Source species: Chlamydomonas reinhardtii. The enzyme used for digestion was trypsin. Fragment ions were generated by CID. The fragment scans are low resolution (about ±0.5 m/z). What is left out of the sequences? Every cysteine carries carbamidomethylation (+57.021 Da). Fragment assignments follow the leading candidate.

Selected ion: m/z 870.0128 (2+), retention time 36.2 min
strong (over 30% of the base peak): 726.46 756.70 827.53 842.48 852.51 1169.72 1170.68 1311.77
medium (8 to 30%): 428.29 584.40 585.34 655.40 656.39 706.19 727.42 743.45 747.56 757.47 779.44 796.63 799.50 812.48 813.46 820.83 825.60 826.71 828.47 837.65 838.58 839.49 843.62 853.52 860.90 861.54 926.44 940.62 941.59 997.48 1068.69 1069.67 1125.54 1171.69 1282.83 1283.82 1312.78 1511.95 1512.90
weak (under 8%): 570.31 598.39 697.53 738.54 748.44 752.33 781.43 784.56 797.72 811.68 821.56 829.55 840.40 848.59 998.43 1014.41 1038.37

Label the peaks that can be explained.
428.29  y4
584.40  y5 +R
655.40  y6 +A
726.46  y7 +A
827.53  y8 +T
940.62  y9 +L
1068.69  y10 +Q
1169.72  y11 +T
1282.83  y12 +L
706.19  y13(2+) +Q
1511.95  y14 +T
756.70  y14(2+)
570.31  b5
799.50  b7 +TQ
1311.77  b12
811.68  y15-18(2+)
781.43  b7-18
860.90  precursor-18(2+)
585.34  y5 iso1
656.39  y6 iso1
727.42  y7 iso1
828.47  y8 iso1
941.59  y9 iso1
1069.67  y10 iso1
1170.68  y11 iso1
1283.82  y12 iso1
1312.78  b12 iso1
1512.90  y14 iso1

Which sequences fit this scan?
VQTQLTQLTAARPLAK (0.99)

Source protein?
Uncharacterized protein (CHLRE_11g478800v5, A0A2K3D8I4), residues 173 to 188.

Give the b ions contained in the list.
b5, b7 and b12.

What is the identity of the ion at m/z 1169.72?
The peak at m/z 1169.72 is y11: the last 11 residues (TQLTAARPLAK), charge 1+.